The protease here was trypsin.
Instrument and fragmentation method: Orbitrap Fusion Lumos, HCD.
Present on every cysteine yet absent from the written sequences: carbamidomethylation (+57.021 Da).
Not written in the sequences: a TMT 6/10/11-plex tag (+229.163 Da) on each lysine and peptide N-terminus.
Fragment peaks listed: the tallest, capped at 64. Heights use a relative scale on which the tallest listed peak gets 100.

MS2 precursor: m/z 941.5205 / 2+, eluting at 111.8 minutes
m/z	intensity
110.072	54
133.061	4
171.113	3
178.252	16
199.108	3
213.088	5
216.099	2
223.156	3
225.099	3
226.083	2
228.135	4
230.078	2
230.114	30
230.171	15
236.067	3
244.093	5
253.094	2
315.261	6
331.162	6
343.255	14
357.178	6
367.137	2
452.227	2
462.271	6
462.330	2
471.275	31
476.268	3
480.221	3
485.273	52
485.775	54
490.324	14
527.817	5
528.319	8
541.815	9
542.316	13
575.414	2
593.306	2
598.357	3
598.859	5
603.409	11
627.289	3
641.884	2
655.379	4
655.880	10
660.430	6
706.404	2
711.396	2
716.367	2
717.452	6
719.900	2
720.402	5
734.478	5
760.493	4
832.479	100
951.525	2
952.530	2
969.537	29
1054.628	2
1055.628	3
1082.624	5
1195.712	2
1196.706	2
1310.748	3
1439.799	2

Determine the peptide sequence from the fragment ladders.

At charge 2+, a precursor m/z of 941.5205 gives a neutral mass of 1881.026 Da.

Here is the y series, read from the C-terminus and starting from water plus a proton (19.018):
y1 133.061: +114.043 = N
y2 230.114: +97.053 = P
y3 331.162: +101.048 = T
MH+ - last y ion: 1550.87 = a gap (residues unknown)

b series from the N-terminal end, starting value H+ (1.007):
b1 343.255: +342.248 = L/I with the terminal +229.16
b2 490.324: +147.069 = F
b3 603.409: +113.085 = L/I
b4 660.430: +57.021 = G
b5 717.452: +57.022 = G
b6 832.479: +115.027 = D
b7 969.537: +137.058 = H
b8 1082.624: +113.087 = L/I
b9 1195.712: +113.088 = L/I

From b 1195.712, y 331.162 and the neutral mass: 356.17 = a gap (residues unknown)

From these steps alone: LFLGGDHLL<gap 356.17>TPN. Each L may be isoleucine.

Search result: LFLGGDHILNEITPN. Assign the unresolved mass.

- NEI: calculated 356.170, observed 356.17
The peptide's calculated mass is 1881.020 Da.

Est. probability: 99%
Fragment ions: 110.072 [imm. H]; 133.061 [y1]; 171.113 [internal LG]; 199.108 [internal TP]; 213.088 [y2-17]; 216.099 [internal NE-28]; 225.099 [internal DH-28]; 226.083 [internal NE-18]; 228.135 [internal LN]; 230.078 [internal GGD]; 230.114 [y2]; 230.171 [cleaved tag]; 244.093 [internal NE]; 253.094 [internal DH]; 315.261 [a1]; 331.162 [y3]; 343.255 [b1]; 357.178 [internal LNE]; 367.137 [internal GGDH]; 462.330 [a2]; 476.268 [b7-18(2+)]; 485.273 [b7(2+)]; 485.775 [b7(2+)+i]; 490.324 [b2]; 541.815 [b8(2+)]; 542.316 [b8(2+)+i]; 575.414 [a3]; 598.357 [b9(2+)]; 598.859 [b9(2+)+i]; 603.409 [b3]; 655.379 [b10(2+)]; 660.430 [b4]; 717.452 [b5]; 719.900 [b11(2+)]; 832.479 [b6]; 951.525 [b7-18]; 952.530 [b7-18+i]; 969.537 [b7]; 1054.628 [a8]; 1055.628 [a8+i]; 1082.624 [b8]; 1195.712 [b9]; 1196.706 [b9+i]